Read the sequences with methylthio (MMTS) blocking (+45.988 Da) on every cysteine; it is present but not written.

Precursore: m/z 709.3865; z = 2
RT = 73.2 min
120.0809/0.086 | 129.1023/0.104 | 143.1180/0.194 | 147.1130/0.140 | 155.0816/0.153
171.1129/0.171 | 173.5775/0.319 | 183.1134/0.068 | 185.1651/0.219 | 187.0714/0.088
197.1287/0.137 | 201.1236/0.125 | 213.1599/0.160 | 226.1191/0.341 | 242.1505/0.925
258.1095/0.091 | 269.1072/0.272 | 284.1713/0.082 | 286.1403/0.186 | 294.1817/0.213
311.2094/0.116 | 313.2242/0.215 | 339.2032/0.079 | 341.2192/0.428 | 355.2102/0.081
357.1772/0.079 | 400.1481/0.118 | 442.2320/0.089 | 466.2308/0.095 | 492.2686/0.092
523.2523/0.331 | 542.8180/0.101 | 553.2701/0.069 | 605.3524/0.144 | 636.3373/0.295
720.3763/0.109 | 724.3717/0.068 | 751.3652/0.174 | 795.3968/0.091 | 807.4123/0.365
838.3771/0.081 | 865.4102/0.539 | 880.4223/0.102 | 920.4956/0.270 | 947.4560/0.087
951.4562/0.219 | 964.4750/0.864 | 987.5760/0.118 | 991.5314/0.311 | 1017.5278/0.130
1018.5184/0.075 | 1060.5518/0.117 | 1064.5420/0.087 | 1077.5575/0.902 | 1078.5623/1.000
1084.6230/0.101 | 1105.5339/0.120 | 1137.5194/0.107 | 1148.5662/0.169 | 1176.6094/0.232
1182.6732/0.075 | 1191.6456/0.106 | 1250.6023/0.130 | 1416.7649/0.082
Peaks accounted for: 120.08 imm. F; 129.10 y1-18; 147.11 y1; 185.17 internal LV-28; 213.16 internal LV; 242.15 b3; 294.18 y2; 313.22 a4; 341.22 b4; 442.23 internal IVND; 466.23 y4; 523.25 y5; 636.34 y6; 751.37 y7; 865.41 y8; 947.46 y9-17; 964.48 y9; 1077.56 y10
Match: GALVIVNDLGGDFK
Reliability: 0.99
Elemental formula: C64H104N16O20
Backbone bonds with an ion: 10 of 13
Protein: Peroxisomal multifunctional enzyme type 2 (Hsd17b4, P51660)
Position in protein: 33-46
Species: Mus musculus
Measured neutral mass: 1416.758 Da
Stretches of unproven order: G1-L3, G11-D12
Looks chimeric with: VADALASAAGHLDDLPGALSALSDLHAHK (4+), giving 171.11 b2; 284.17 y2; 286.14 b3; 355.21 y3; 357.18 b4; 492.27 y4; 605.35 y5; 720.38 y6; 807.41 y7; 920.50 y8; 991.53 y9; 1078.56 y10; 1191.65 y11; 1416.76 y14

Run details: The material is from Mus musculus. Sample details: material: lacrimal gland; strain: BALB/c; health: healthy control; time: 38 weeks of age; extract: urea lysate, S-Trap tryptic digest. Cleavage enzyme: trypsin. Instrument used: Orbitrap Fusion ETD. Fragmentation used: HCD.